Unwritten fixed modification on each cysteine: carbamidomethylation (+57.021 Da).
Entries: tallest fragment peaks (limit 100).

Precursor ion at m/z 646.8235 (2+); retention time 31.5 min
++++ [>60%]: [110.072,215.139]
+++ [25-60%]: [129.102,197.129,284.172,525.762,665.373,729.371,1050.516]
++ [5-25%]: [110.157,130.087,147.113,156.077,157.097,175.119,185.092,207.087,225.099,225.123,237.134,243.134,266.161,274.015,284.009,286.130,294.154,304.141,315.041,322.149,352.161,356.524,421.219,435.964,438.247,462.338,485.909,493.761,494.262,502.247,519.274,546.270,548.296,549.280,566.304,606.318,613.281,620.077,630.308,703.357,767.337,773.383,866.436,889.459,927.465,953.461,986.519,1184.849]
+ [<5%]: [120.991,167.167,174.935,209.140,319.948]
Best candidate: ELPSHVQAM[Oxidation]HK [near certain]
Mods: oxidation on M9 | Formula: C55H89N17O17S | Calculated monoisotopic mass: 1291.6343 Da | Bonds covered: 8 of 10 | Protein match: Probable helicase senataxin (SETX, Q7Z333) | Position in protein: 2072-2082 | Protein's organism: Homo sapiens | Order taken from the database: E1-L2, A8-M9
Fragment assignments: 110.072 H immonium; 129.102 y1-H2O; 130.087 y1-NH3; 147.113 y1; 157.097 PS-CO internal; 185.092 PS internal; 207.087 SH-H2O internal; 209.140 HV-CO internal; 215.139 a2; 225.099 SH internal; 225.123 b2-H2O; 237.134 HV internal; 243.134 b2; 266.161 y2-H2O; 284.172 y2; 304.141 PSH-H2O internal; 322.149 PSH internal; 421.219 PSHV internal; 438.247 y4-CH4SO; 493.761 y9-CH4SO++; 502.247 y4; 525.762 y9++; 546.270 b5-H2O; 549.280 PSHVQ internal; 566.304 y5-CH4SO; 613.281 y5-NH3; 630.308 y5; 665.373 y6-CH4SO; 729.371 y6; 866.436 y7; 889.459 y8-CH4SO; 953.461 y8; 986.519 y9-CH4SO; 1050.516 y9

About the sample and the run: The sample was taken from Homo sapiens. Proteins were proteolysed with trypsin. The technique used to fragment the peptides was HCD.